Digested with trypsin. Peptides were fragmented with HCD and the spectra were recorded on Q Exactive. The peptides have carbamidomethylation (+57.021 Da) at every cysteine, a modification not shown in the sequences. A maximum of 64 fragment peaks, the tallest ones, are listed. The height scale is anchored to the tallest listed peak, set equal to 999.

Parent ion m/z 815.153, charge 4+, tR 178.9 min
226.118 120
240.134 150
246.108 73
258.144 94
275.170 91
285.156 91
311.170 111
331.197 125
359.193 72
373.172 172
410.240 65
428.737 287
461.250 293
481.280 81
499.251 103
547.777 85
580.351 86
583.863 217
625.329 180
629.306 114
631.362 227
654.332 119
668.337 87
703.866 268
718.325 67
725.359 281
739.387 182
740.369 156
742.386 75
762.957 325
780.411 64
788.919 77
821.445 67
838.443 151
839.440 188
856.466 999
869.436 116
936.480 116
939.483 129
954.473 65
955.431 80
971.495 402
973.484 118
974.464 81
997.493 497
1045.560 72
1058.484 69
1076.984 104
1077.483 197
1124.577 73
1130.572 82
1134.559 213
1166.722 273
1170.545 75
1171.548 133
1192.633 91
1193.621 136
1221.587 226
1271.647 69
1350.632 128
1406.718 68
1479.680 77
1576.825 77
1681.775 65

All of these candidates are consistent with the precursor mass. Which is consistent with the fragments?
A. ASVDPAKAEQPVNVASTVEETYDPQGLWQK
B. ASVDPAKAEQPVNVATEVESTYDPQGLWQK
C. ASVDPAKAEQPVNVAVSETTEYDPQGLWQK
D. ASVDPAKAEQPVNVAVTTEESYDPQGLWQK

Best fit: D
The matched b and y ions number 18 for A, 18 for B, 21 for C and 25 for D.

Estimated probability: 0.99
Annotated peaks:
226.118: internal QP
240.134: b3-H2O
258.144: b3
275.170: y2
285.156: internal NVA
311.170: internal PVN
373.172: b4
410.240: internal PVNV
428.737: y7++
461.250: y3
481.280: internal PVNVA
499.251: b10++
547.777: b11++
625.329: internal PAKAEQ
631.362: y5
654.332: b13++
703.866: b14++
739.387: b15++
742.386: y6-NH3
780.411: b16-NH3++
788.919: b16++
839.440: b17++
856.466: y7
869.436: b9
971.495: y8
997.493: b10
1134.559: y9
1193.621: b12
1221.587: y10
1350.632: y11
1406.718: b14
1479.680: y12
1576.825: b16
1681.775: y14